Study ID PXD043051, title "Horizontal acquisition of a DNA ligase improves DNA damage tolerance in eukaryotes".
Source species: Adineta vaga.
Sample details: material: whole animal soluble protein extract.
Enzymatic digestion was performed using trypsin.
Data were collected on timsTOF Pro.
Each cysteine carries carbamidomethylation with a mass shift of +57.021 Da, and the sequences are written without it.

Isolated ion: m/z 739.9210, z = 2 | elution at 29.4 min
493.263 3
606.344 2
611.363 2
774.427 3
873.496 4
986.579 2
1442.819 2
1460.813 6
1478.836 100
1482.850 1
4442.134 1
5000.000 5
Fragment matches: 1478.836 (parent), 873.496 (b7), 493.263 (y5), 774.427 (b6), 986.579 (b8), 606.344 (y6), 611.363 (b5)
Match: RVNQIYVIGTSTK
Probability: 90%
Modifications: none; Molecular formula: C65H111N19O20; Theoretical neutral mass: 1477.8253 Da; Precursor error: +1.5 ppm; Cleavages seen: 4 of 12; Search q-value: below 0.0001; Precursor neutral mass: 1477.827 Da